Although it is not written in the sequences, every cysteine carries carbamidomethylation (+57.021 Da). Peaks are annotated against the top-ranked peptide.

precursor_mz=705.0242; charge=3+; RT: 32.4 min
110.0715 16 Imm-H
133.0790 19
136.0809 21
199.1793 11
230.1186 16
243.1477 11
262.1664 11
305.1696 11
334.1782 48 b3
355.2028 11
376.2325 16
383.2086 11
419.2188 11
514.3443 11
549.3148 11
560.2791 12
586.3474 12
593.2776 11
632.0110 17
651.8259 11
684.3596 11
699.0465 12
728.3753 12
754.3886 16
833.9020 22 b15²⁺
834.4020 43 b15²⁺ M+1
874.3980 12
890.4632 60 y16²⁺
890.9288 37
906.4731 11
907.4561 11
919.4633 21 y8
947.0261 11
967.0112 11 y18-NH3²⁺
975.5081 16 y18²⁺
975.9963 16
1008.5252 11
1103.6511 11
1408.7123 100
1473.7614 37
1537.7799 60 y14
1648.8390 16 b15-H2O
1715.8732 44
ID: YGILEGLM(ox)TTVHAYTATQK, 90%
Modified residues: oxidation on M8
Monoisotopic mass: 2112.0561 Da
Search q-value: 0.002
Source protein: Glyceraldehyde-3-phosphate dehydrogenase, type I (X801_03937, A0A1S8X0J2)
Species: Opisthorchis viverrini
Order not fixed by the main ion series: G2-I3, L4-E5, G6-V11, H12-T15, A16-K19

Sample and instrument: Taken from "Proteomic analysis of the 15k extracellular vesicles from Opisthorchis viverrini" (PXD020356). The sample analysed here came from Opisthorchis viverrini. Sample conditions: material: extracellular vesicles pelleting at 15,000 g (microvesicles); extract: EV cargo (luminal) proteins. Proteolysis was carried out with trypsin. For these measurements the instrument was TripleTOF 6600.